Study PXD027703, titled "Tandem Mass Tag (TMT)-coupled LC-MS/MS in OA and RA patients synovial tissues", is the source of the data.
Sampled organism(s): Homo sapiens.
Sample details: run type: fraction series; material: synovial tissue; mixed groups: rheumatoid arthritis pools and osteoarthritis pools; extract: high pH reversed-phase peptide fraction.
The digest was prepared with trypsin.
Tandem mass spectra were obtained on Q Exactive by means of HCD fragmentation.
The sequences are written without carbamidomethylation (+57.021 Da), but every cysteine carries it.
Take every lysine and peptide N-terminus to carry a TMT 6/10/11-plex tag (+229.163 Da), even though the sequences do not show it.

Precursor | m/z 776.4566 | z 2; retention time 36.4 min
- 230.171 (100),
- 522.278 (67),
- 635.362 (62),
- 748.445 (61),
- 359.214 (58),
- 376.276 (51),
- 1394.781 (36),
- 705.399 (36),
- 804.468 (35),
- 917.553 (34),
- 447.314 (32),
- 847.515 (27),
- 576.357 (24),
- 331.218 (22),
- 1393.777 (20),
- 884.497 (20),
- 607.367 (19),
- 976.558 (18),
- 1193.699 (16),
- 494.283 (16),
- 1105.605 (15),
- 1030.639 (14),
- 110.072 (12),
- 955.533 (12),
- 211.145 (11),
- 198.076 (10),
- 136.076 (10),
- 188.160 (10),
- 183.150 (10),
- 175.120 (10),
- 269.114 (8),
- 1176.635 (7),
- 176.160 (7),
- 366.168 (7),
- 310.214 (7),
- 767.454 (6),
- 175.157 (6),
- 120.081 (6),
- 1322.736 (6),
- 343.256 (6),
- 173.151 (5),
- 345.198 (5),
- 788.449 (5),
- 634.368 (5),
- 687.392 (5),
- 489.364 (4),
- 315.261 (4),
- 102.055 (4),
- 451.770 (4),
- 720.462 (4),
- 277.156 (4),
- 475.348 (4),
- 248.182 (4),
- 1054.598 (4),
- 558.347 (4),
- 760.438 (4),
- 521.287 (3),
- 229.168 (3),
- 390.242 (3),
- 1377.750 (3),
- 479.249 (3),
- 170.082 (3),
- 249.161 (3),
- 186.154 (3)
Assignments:
376.276	y1
447.314	y2
576.357	y3
705.399	y4
804.468	y5
917.553	y6
1030.639	y7
1193.699	y8
359.214	b1
522.278	b2
635.362	b3
748.445	b4
847.515	b5
976.558	b6
1105.605	b7
1176.635	b8
558.347	y3-H2O
687.392	y4-H2O
331.218	a1
494.283	a2
607.367	a3
767.454	precursor-H2O++
249.161	int(YI-CO)
277.156	int(YI)
390.242	int(YIL)
102.055	immonium E
136.076	immonium Y
230.171	intact tag
Top candidate: EYILVEEAK 99%
Matched intensity: 73%
Bonds covered: 8 of 8
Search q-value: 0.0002
Neutral mass: 1550.899 Da
Order not shown by the fragments: none